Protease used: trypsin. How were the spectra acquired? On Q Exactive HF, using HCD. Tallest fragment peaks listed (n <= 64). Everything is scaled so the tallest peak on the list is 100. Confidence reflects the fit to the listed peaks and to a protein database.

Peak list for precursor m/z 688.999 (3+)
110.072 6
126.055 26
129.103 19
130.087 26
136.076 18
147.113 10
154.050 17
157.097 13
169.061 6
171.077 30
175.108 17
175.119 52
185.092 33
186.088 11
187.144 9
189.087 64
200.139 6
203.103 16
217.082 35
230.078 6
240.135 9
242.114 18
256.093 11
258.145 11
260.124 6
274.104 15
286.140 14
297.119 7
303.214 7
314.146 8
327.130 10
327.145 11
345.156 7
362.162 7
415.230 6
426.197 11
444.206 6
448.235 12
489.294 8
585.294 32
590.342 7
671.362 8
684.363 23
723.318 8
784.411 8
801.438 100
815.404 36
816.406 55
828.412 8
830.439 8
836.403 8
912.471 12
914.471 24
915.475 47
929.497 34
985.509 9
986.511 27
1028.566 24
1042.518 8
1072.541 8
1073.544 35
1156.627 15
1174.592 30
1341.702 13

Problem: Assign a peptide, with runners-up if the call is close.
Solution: SEGDTAYGQQVQPNTWKR, confident, 99%

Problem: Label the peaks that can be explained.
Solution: Y immonium (136.076); y1 (175.119); a2 (189.087); b2 (217.082); b3-H2O (256.093); b3 (274.104); y2 (303.214); internal GQQ (314.146); y3 (489.294); y4 (590.342); y11^2 (671.362); y6-NH3 (784.411); y6 (801.438); y7-NH3 (912.471); y7 (929.497); y8 (1028.566); y9 (1156.627); y11 (1341.702)

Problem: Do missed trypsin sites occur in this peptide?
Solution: The number of missed sites is 1: after K17.